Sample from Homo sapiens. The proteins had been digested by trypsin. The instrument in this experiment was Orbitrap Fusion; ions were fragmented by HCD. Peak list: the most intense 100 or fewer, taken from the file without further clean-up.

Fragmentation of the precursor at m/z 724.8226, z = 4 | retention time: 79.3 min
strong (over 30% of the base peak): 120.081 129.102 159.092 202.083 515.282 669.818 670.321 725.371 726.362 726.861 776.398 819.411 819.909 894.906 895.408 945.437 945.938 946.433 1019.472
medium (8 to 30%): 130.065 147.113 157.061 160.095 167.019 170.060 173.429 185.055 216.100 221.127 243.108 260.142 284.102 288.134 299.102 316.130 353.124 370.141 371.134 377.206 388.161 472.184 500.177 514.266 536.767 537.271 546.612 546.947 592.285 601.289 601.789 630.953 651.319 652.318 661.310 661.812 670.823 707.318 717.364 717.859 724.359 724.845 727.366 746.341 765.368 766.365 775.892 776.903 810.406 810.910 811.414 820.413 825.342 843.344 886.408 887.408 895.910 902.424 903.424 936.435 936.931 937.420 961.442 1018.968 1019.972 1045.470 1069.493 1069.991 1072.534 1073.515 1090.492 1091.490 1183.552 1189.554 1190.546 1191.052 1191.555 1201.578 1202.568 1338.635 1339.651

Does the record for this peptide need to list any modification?
Yes, it has trioxidation on C11.

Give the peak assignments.
147.113  y1
377.206  y3
514.266  y4
651.319  y5
765.368  y6
902.424  y7
1072.534  y9
536.767  y9²⁺
1201.578  y10
601.289  y10²⁺
1338.635  y11
669.818  y11²⁺
775.892  y13²⁺
819.411  y14²⁺
546.612  y14³⁺
894.906  y15²⁺
945.437  y16²⁺
1018.968  y17²⁺
1069.493  y18²⁺
1190.546  y21²⁺
202.083  b2
388.161  b3
129.102  y1-H2O
1183.552  y10-H2O
592.285  y10-H2O²⁺
661.310  y11-NH3²⁺
717.364  y12-H2O²⁺
717.859  y12-NH3²⁺
810.406  y14-H2O²⁺
886.408  y15-NH3²⁺
936.435  y16-H2O²⁺
185.055  b2-NH3
371.134  b3-NH3
500.177  b4-NH3
843.344  b8-NH3
216.100  int. NT
243.108  int. AGN
288.134  int. WE-CO
316.130  int. WE
120.081  Imm-F
159.092  Imm-W
160.095  Imm-W iso1
537.271  y9²⁺ iso1
546.947  y14³⁺ iso1
601.789  y10²⁺ iso1
661.812  y11-NH3²⁺ iso1
670.321  y11²⁺ iso1
670.823  y11²⁺ iso2
766.365  y6 iso1
776.398  y13²⁺ iso1
776.903  y13²⁺ iso2
810.910  y14-H2O²⁺ iso1
811.414  y14-H2O²⁺ iso2
819.909  y14²⁺ iso1
820.413  y14²⁺ iso2
895.408  y15²⁺ iso1
895.910  y15²⁺ iso2
903.424  y7 iso1
936.931  y16-H2O²⁺ iso1
945.938  y16²⁺ iso1
946.433  y16²⁺ iso2
1019.472  y17²⁺ iso1
1019.972  y17²⁺ iso2
1069.991  y18²⁺ iso1
1191.052  y21²⁺ iso1
1191.555  y21²⁺ iso2

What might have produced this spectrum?
SNWEAGNTFTC[Trioxidation]SVLHEGLHNHHTEK - very likely

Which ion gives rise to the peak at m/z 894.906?
m/z 894.906 is assigned as y15²⁺, that is, the last 15 residues (CSVLHEGLHNHHTEK), charge 2+.

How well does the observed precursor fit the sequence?
A theoretical m/z of 724.8230 puts the error at -0.6 ppm.